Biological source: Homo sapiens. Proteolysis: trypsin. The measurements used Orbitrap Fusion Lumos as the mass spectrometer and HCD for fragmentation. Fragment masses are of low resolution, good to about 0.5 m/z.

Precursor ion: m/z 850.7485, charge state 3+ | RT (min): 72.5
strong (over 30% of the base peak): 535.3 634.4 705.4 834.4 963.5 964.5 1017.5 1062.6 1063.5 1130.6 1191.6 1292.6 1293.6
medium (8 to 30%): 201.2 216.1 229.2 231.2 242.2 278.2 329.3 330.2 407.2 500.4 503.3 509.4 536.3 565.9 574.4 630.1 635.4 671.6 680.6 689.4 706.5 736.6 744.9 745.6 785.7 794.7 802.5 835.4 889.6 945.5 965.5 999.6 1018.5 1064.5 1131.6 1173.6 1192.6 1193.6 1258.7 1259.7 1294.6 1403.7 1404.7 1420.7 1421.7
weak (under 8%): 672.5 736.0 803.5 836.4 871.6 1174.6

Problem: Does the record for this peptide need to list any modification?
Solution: Modifications to report: none.

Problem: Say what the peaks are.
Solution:
278.2  y2 +CR
407.2  y3 +E
535.3  y4 +Q
634.4  y5 +V
705.4  y6 +A
834.4  y7 +E
963.5  y8 +E
1062.6  y9 +V
1191.6  y10 +E
1292.6  y11 +T
1420.7  y12 +Q
503.3  b4
574.4  b5 +A
689.4  b6 +D
802.5  b7 +L
889.6  b8 +S
1017.5  b9 +Q
509.4  b9^2
1130.6  b10 +L
565.9  b10^2
1258.7  b11 +Q
630.1  b11^2
680.6  b12^2 +T
744.9  b13^2 +E
794.7  b14^2 +V
945.5  y8-18
1173.6  y10-18
1403.7  y12-17
871.6  b8-18
671.6  b12-18^2
736.0  b13-18^2
229.2  a2
999.6  b9-18 or b18-18^2
536.3  y4 iso1
635.4  y5 iso1
706.5  y6 iso1
803.5  b7 iso1
835.4  y7 iso1
964.5  y8 iso1
1018.5  b9 iso1
1063.5  y9 iso1
1131.6  b10 iso1
1192.6  y10 iso1
1259.7  b11 iso1
1293.6  y11 iso1
1404.7  y12-17 iso1
1421.7  y12 iso1

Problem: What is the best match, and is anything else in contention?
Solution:
1. KKMDADLSQLQTEVEEAVQECR | 0.99

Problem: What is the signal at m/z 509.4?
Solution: The peak at m/z 509.4 belongs to b9^2, i.e. the first 9 residues (KKMDADLSQ), charge 2+.